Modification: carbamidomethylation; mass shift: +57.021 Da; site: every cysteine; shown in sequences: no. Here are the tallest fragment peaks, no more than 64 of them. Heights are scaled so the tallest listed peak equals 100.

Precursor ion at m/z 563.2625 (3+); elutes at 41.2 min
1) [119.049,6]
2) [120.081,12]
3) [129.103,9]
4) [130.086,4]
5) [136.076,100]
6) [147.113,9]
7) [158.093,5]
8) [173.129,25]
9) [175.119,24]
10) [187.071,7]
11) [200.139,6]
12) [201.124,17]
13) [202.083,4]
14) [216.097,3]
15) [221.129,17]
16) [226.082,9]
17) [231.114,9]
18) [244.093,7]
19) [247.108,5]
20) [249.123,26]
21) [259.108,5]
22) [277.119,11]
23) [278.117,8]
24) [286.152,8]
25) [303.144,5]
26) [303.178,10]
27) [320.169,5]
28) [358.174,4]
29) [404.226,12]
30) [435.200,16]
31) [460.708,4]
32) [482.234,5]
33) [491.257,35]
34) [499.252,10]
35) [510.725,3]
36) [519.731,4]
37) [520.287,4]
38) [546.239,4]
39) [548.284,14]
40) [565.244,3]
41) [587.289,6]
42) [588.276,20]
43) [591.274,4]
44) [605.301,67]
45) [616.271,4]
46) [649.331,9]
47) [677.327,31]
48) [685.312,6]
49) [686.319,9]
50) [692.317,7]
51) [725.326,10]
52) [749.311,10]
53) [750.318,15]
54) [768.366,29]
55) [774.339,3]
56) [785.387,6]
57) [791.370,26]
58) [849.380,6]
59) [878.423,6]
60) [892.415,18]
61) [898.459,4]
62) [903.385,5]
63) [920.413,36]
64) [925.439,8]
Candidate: YRDLENEYNSTQR
P(correct): 0.99
PTMs: none; Calculated mass: 1686.7598 Da; Matched intensity: 64%; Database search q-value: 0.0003; From protein: Rootletin-like coiled-coil domain-containing protein (lfi-1, A0A5E4LWV7); Location: 770-782; Measured neutral mass: 1686.766 Da
Ion assignments: imm(Y) (136.076), y1-NH3 (158.093), y1 (175.119), internal-NS (202.083), internal-EN-CO (216.097), internal-EN-H2O (226.082), internal-EN (244.093), internal-YN (278.117), y2-NH3 (286.152), b2-NH3 (303.144), y2 (303.178), b2 (320.169), y3 (404.226), b3 (435.200), b7 2+ (460.708), y4 (491.257), a4 (520.287), b4 (548.284), y5-H2O (587.289), y5-NH3 (588.276), y5 (605.301), a5 (649.331), b5 (677.327), y6 (768.366), b6-NH3 (774.339), b6 (791.370), a7 (892.415), b7-NH3 (903.385), b7 (920.413)

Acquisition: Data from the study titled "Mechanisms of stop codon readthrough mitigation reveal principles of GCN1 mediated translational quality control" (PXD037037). The study covers Caenorhabditis elegans and Homo sapiens. The proteins underwent trypsin digestion. Fragment spectra were generated by HCD and measured on Q Exactive HF.